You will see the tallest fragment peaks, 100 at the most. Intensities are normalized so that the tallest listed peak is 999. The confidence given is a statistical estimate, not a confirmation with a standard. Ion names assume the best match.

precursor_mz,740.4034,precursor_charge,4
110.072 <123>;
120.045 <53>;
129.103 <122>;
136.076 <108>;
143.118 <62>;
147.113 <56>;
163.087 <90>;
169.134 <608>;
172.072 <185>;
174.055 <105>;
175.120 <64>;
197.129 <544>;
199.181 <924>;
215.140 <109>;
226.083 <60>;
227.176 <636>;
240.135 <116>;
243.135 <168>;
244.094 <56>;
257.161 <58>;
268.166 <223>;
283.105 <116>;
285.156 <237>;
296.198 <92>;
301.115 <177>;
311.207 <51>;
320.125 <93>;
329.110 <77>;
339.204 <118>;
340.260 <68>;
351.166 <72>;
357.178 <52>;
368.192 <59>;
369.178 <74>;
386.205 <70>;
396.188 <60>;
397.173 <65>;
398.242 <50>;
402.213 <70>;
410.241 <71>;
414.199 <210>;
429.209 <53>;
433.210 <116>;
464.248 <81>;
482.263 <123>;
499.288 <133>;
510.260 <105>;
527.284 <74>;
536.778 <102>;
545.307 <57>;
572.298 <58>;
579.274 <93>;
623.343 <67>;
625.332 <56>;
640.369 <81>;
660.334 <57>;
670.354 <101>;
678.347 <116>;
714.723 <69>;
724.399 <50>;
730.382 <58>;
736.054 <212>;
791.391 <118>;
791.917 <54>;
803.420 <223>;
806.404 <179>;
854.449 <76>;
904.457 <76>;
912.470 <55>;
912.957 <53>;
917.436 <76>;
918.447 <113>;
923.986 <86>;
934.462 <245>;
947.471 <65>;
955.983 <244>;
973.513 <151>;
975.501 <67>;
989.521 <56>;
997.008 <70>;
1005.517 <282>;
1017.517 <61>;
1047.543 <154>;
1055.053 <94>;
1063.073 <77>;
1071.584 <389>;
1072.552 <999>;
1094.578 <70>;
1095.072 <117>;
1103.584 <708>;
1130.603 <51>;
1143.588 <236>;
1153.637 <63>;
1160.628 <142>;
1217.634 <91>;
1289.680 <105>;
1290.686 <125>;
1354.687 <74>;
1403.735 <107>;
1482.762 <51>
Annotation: 110.07 is immonium H, 129.10 is y1-H2O, 147.11 is y1, 199.18 is a2, 227.18 is b2, 257.16 is y2-H2O, 268.17 is int. GIP, 283.11 is int. ENG-H2O, 285.16 is int. NGI, 296.20 is int. PVV, 301.12 is int. ENG, 340.26 is b3, 357.18 is int. LEN, 386.21 is y3-NH3, 402.21 is y6++, 414.20 is int. LENG, 429.21 is int. VSNQ, 623.34 is b6-NH3, 625.33 is int. PVVSNQ, 640.37 is b6, 724.40 is prec-CH4SO++++, 736.05 is y19+++, 803.42 is y6, 854.45 is y7-CH4SO, 912.47 is y15++, 918.45 is y7, 923.99 is y16-CH4SO++, 947.47 is y16-NH3++, 955.98 is y16++, 973.51 is y17-CH4SO++, 997.01 is y17-NH3++, 1005.52 is y17++, 1017.52 is y8, 1055.05 is y18++, 1071.58 is y19-CH4SO++, 1094.58 is y19-H2O++, 1095.07 is y19-NH3++, 1103.58 is y19++, 1130.60 is y9, 1143.59 is b21-NH3++, 1153.64 is y10-CH4SO, 1217.63 is y10, 1354.69 is y11, 1482.76 is y12
Proposed peptides:
- IILENGIPVVSNQVQHSLVDM[Oxidation]RPQQK, probability 65%
- IILENGIPVVSNQVQHSIVDM[Oxidation]RPQQK, probability 35%
Precursor neutral mass: 2957.584 Da

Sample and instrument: Cleaved with trypsin. MS/MS fragmentation: HCD.